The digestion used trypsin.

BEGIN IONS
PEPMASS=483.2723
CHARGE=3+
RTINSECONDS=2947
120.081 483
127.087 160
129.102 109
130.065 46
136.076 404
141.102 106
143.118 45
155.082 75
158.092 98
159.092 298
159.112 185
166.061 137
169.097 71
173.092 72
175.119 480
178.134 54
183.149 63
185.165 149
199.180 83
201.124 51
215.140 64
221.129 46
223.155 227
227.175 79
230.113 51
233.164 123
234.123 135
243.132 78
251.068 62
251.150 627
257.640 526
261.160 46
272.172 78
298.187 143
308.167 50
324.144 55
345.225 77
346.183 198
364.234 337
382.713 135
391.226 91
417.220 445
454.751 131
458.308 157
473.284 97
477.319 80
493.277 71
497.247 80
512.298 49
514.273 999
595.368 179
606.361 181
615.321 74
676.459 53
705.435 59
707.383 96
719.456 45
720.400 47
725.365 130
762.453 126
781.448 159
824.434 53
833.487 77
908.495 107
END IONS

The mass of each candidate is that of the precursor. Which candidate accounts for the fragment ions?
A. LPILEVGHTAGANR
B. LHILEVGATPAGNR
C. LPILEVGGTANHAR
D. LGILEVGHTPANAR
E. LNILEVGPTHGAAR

B, sequence LHILEVGATPAGNR. How many b and y ions match? 2 for A, 14 for B, 1 for C, 1 for D and 1 for E.

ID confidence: 99%
Peak annotations: 514.27 y_5, 251.15 b_2, 257.64 y_5++, 175.12 y_1, 417.22 y_4, 364.23 b_3, 223.16 a_2, 346.18 y_3, 606.36 b_5, 725.37 y_8-H2O, 762.45 b_7, 141.10 int. PA-CO, 158.09 y_1-NH3, 199.18 int. IL-CO, 477.32 b_4, 497.25 y_5-NH3, 227.18 int. IL, 243.13 int. LE, 833.49 b_8, 155.08 int. AT-H2O, 615.32 y_6, 173.09 int. AT, 169.10 int. PA, 493.28 int. HILE, 215.14 int. LE-CO, 705.44 b_6, 824.43 y_9-H2O, 230.11 int. GAT, 308.17 y_6++